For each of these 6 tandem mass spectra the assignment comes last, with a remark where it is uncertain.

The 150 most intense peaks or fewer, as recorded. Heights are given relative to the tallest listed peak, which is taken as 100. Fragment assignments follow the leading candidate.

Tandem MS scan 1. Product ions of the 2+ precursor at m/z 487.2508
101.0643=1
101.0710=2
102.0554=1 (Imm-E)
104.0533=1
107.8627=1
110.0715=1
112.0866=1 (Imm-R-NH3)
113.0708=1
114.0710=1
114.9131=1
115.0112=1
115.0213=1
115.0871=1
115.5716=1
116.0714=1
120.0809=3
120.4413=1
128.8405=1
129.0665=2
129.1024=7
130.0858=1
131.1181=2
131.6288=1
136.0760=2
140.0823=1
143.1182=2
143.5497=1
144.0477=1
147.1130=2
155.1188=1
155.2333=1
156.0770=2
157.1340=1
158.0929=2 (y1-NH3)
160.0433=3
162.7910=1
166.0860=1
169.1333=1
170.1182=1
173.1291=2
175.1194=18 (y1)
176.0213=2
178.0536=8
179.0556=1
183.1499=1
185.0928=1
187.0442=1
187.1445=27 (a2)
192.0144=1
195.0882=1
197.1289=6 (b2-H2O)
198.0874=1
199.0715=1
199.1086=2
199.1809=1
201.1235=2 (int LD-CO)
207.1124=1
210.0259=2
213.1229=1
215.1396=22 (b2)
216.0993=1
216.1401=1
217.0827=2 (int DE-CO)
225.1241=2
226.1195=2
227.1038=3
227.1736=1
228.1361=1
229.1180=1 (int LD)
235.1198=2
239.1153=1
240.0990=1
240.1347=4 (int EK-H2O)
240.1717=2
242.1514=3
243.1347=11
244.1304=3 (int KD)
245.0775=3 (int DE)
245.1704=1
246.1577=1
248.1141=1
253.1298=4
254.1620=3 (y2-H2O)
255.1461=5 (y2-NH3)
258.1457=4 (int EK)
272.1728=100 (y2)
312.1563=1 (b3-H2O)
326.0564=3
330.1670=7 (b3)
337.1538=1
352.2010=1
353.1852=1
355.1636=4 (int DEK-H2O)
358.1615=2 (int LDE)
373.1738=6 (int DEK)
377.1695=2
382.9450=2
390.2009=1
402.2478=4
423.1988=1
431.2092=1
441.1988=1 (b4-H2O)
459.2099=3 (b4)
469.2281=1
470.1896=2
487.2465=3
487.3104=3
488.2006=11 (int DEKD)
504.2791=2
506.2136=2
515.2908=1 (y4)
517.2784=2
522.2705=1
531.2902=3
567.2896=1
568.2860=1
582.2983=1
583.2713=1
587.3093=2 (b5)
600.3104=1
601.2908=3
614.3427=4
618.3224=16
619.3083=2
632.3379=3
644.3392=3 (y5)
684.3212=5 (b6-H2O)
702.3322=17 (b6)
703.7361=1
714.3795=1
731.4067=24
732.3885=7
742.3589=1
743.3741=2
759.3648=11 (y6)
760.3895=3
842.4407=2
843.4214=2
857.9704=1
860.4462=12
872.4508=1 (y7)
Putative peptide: TLDEKDPR, probability 0.98
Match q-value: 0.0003
Neutral mass: 972.487 Da
Order not fixed by the main ion series: none

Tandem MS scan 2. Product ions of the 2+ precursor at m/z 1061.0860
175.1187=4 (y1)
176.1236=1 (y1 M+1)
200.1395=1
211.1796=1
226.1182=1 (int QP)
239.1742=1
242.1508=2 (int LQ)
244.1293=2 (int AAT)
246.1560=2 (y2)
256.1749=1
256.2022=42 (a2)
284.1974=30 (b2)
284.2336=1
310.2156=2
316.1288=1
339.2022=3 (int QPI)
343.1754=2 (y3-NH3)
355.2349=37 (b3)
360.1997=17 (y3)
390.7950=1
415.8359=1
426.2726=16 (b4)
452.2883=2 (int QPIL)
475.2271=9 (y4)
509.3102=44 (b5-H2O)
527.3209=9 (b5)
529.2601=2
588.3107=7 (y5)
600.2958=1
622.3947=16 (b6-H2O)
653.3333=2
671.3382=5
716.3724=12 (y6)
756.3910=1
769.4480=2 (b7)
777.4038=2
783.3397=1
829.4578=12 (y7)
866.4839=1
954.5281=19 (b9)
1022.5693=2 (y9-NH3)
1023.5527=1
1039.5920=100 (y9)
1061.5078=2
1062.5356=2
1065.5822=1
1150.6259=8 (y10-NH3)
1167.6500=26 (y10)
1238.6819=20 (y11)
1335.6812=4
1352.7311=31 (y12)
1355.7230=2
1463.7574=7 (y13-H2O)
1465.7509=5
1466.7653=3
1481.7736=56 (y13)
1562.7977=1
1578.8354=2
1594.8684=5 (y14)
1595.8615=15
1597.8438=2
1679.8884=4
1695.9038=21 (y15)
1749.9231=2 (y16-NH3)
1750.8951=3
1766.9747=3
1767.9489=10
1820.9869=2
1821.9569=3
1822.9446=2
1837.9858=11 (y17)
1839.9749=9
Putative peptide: [Carbamidomethyl]-IIAATIENAQPILQIDNAR, probability 0.75
Neutral mass: 2120.157 Da

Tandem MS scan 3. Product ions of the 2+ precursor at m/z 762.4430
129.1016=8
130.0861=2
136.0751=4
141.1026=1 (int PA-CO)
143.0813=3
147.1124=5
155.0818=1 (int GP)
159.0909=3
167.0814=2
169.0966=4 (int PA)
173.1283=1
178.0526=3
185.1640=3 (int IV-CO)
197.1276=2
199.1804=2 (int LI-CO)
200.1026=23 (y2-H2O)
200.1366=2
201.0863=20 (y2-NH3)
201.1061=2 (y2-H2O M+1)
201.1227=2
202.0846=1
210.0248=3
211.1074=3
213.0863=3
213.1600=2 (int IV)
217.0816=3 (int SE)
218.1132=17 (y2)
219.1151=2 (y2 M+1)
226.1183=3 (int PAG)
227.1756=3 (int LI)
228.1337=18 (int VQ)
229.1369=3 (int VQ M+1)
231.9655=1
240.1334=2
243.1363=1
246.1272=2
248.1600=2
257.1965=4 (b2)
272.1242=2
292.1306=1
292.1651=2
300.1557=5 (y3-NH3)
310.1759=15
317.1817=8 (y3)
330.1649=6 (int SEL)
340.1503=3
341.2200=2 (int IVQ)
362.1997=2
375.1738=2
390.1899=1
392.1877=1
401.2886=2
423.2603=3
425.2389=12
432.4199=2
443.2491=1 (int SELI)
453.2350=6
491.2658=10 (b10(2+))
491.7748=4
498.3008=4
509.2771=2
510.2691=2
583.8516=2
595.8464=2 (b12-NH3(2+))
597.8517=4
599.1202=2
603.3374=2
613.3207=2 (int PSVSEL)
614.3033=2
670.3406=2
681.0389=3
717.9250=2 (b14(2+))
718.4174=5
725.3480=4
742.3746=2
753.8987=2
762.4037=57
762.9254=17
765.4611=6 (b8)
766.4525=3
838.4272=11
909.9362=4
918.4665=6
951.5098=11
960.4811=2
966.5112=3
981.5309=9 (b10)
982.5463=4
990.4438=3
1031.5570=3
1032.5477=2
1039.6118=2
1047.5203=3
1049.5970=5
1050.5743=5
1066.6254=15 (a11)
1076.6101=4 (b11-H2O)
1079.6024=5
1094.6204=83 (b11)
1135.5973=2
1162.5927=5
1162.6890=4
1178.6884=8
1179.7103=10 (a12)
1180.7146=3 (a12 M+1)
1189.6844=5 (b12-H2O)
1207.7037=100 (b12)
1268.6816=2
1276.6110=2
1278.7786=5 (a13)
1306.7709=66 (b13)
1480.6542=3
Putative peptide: KKPAGPSVSELIVQA, probability 0.99
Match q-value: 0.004
Neutral mass: 1522.871 Da
Order not fixed by the main ion series: P3-V8, S9-E10

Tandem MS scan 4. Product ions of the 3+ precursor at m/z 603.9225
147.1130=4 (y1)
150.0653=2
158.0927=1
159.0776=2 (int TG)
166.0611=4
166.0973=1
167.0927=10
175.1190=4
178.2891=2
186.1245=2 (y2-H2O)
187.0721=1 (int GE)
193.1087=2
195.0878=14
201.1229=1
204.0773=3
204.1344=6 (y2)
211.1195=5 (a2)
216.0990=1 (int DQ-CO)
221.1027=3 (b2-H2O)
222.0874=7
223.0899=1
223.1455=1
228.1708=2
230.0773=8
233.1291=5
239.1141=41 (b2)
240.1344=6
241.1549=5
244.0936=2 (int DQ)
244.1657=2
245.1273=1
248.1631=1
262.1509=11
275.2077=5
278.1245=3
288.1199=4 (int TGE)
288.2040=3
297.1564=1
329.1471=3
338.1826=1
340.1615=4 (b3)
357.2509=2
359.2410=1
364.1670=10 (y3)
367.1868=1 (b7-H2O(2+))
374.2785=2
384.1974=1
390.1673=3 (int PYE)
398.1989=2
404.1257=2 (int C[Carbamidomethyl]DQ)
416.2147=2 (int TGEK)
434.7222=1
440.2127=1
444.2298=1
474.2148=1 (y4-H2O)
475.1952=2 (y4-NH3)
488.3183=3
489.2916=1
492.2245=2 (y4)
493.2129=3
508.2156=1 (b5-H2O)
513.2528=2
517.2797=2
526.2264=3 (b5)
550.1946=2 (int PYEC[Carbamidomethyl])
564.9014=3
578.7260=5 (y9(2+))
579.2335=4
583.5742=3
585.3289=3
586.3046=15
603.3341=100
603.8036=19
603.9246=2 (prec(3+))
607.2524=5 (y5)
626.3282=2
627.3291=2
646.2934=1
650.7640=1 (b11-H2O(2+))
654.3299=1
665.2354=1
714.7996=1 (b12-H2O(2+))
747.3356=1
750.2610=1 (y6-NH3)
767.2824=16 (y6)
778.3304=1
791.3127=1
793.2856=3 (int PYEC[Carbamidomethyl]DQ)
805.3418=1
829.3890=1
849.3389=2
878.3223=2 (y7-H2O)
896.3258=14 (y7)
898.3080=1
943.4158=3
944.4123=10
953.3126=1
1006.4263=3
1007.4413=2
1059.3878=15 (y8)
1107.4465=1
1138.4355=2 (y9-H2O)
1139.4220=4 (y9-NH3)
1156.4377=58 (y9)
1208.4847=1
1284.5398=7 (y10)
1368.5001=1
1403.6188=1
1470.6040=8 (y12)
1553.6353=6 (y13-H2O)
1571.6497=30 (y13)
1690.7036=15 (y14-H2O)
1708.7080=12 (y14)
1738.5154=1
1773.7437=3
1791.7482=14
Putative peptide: THTGEKPYEC[Carbamidomethyl]DQC[Carbamidomethyl]GK, probability 0.80 / THTGEKPYEC[Carbamidomethyl]N[Deamidated]QC[Carbamidomethyl]GK, probability 0.05
Neutral mass: 1808.746 Da

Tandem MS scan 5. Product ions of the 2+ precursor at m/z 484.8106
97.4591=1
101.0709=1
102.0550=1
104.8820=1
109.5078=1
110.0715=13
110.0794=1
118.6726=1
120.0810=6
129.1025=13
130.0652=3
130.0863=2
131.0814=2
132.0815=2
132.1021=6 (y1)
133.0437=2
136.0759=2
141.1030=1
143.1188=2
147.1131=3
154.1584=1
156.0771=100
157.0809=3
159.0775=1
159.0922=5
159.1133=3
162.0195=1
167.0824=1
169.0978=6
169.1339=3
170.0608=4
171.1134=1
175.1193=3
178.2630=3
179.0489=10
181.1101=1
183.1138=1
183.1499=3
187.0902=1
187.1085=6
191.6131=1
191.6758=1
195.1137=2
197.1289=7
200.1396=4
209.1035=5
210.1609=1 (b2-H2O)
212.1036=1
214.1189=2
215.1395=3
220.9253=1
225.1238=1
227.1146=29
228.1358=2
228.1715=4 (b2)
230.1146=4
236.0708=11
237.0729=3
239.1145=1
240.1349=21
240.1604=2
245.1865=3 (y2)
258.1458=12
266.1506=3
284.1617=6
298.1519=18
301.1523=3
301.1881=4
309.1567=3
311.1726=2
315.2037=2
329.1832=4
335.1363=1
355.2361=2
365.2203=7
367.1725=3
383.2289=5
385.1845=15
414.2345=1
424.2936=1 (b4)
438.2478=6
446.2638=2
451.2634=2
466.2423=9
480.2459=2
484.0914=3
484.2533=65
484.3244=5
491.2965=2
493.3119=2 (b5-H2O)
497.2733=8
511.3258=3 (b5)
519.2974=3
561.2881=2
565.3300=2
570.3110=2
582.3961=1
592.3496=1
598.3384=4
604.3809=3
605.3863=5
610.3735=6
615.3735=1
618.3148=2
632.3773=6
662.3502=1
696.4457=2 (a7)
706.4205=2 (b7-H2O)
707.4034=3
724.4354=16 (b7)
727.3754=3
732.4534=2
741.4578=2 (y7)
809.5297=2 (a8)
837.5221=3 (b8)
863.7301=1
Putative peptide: KVPVSVNLL, probability 0.60
Neutral mass: 967.607 Da

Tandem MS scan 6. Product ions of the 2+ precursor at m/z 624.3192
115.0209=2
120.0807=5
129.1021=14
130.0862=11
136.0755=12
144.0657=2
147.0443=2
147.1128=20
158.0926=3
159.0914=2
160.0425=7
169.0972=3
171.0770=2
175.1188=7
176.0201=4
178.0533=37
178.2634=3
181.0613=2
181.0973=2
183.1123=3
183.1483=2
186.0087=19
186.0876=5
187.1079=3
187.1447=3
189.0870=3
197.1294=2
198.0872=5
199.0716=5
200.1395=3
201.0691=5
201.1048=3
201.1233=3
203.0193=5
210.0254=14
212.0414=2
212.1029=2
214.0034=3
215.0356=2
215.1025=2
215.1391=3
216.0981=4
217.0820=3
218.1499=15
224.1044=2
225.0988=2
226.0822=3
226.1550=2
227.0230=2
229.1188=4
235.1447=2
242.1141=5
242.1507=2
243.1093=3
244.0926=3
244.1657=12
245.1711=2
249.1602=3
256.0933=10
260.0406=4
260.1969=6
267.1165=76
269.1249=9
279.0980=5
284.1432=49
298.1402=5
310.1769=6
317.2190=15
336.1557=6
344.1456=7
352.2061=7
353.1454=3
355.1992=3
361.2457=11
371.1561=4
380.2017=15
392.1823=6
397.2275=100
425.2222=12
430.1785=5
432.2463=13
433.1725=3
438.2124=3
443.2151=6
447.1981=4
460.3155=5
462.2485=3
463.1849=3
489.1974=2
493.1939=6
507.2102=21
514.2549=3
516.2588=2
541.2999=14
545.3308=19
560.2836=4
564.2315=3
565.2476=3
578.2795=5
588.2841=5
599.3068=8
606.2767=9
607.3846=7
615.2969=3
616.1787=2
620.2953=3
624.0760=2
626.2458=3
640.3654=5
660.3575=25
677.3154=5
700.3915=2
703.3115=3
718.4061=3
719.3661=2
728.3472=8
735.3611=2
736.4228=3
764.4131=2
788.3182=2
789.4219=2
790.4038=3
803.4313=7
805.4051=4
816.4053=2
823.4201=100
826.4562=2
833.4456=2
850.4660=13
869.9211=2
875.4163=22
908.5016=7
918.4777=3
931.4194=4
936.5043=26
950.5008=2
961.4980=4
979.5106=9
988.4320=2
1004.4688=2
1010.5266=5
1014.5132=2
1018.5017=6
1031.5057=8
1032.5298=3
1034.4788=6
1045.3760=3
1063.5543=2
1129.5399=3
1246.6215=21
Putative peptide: not identified
Neutral mass: 1246.624 Da

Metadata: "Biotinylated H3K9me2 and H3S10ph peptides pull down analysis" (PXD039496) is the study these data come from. Sample species: Mus musculus. Proteins were cut into peptides with trypsin. The mass spectrometer was Orbitrap Fusion Lumos. The software merged each recognised isotope cluster into one peak at charge 1.